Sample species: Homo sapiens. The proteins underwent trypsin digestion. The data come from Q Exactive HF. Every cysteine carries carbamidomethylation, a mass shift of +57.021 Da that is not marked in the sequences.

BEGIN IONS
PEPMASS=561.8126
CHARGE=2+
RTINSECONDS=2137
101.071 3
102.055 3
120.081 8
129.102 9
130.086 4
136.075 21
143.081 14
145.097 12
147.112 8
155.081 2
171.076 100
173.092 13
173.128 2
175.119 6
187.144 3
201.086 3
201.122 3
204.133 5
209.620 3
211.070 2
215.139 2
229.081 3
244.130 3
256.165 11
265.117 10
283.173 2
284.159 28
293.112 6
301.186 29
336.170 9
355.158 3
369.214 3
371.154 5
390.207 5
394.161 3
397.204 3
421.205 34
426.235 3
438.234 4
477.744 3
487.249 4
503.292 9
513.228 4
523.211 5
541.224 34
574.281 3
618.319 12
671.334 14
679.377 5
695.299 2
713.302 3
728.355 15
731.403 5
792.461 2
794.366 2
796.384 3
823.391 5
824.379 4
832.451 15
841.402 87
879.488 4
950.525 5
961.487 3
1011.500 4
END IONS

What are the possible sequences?
TAASLLQAGYK (prob. 99%)

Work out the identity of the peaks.
Q immonium 101.071
y(1)-H2O 129.102
y(1)-NH3 130.086
Y immonium 136.075
a(2) 145.097
y(1) 147.112
b(2)-H2O 155.081
b(2) 173.092
b(3) 244.130
y(4)-NH3 421.205
b(5)-H2O 426.235
y(4) 438.234
y(6) 679.377
y(7) 792.461
y(8) 879.488
y(9) 950.525

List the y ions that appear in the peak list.
y1, y4, y6, y7, y8 and y9.

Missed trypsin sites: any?
No.

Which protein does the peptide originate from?
Prothrombin (F2, P00734), residues 488 to 498.

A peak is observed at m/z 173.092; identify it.
Identity of m/z 173.092: b(2) - the first 2 residues (TA), charge 1+.